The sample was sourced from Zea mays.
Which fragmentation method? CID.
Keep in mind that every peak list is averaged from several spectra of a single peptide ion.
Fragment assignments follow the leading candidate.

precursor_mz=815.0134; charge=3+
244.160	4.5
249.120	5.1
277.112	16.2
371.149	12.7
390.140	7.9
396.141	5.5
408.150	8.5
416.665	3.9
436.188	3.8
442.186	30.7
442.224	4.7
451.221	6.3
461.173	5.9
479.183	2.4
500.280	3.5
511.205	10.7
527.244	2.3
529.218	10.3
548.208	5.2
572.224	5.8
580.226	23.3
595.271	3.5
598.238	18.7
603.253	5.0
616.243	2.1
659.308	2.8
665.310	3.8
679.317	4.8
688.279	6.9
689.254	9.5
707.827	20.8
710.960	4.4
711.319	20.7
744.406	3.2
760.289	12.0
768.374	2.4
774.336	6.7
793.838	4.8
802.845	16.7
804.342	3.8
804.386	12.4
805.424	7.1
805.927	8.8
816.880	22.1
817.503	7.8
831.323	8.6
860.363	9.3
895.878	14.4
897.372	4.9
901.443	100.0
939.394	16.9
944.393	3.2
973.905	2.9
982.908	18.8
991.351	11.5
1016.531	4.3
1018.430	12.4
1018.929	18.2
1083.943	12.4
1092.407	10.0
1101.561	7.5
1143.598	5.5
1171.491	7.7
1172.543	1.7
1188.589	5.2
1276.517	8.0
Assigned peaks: y4 at 529.22, y5 at 689.25, y6 at 760.29, y7 at 831.32, y8 at 991.35, y9 at 1092.41, y10^2 at 603.25, y11 at 1276.52, y14^2 at 774.34, y15^2 at 802.85, y16^2 at 860.36, y17^2 at 895.88, y18^2 at 939.39, y19^2 at 982.91, y20^2 at 1018.43, y21^2 at 1083.94, b2 at 277.11, b3 at 408.15, b4 at 479.18, y4-H2O at 511.21, y15-H2O^2 at 793.84, y19-H2O^2 at 973.91, b3-H2O at 390.14, b4-H2O at 461.17, b5-H2O at 548.21, a2 at 249.12, y20^2 M+1 at 1018.93
Rank 1: EFMASSADGTAVALTC[Carbamidomethyl]AAC[Carbamidomethyl]GC[Carbamidomethyl]HR - 0.99
Elemental formula: C97H155N31O35S4
Calculated mass: 2442.0185 Da
Explained intensity: 40%
Cleavages seen: 16 of 22
Stretches of unproven order: E1-F2, T10-V12, G20-R23